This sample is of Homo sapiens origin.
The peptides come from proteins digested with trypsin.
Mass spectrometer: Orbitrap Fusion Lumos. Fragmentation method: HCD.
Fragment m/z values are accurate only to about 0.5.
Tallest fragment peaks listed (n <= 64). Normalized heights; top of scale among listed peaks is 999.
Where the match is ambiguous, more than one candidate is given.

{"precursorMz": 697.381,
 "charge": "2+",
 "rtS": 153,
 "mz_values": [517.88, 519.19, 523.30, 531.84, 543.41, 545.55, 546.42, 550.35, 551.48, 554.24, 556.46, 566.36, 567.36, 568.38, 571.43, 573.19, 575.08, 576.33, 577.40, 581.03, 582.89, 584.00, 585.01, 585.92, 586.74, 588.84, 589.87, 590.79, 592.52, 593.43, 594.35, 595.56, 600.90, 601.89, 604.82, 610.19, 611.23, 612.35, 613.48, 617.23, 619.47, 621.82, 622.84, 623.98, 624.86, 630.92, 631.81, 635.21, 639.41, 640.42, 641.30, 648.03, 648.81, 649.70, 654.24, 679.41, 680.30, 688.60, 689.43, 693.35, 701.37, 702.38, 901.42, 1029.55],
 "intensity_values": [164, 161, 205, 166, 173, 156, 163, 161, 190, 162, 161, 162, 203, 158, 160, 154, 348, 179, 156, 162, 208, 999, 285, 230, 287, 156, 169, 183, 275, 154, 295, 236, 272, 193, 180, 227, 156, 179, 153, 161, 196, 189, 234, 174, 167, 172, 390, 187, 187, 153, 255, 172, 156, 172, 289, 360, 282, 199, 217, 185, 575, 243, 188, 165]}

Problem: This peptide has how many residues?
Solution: Residue count: 13.

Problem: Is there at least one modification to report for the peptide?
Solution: No, none to report.

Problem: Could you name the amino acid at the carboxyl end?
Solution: Lysine, written K.

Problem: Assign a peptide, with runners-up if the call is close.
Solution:
- VKHQTVPQNTGGK	99%

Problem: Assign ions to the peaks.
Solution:
584.00	y11^2
701.37	y7
594.35	b5
702.38	y7+i
688.60	p-H2O^2
901.42	y9
693.35	b6
1029.55	y10
566.36	a5